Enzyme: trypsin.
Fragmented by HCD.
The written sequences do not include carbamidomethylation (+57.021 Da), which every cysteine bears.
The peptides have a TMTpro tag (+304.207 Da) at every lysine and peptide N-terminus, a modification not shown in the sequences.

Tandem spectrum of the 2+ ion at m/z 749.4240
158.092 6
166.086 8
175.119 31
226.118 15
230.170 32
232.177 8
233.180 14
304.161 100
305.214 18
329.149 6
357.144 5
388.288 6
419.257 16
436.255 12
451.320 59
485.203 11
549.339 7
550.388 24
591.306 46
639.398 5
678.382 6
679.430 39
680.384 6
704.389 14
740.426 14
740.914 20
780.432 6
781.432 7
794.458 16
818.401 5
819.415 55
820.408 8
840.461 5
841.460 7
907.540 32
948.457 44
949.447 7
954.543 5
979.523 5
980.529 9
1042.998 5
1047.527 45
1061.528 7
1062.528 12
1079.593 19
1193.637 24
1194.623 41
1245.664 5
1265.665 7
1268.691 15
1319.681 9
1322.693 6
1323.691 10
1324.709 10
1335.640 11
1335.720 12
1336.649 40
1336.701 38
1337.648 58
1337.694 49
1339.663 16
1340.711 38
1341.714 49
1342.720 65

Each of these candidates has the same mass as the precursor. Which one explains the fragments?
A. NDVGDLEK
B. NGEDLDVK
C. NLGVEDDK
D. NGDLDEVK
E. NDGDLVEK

Best fit: D

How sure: almost certain, 99%
Identified fragments:
ion	m/z
y1	451.320
y2	550.388
y3	679.430
y4	794.458
y5	907.540
y7	1079.593
b1	419.257
b3	591.306
b4	704.389
b5	819.415
b6	948.457
b7	1047.527
precursor-NH3(2+)	740.914
cleaved tag	305.214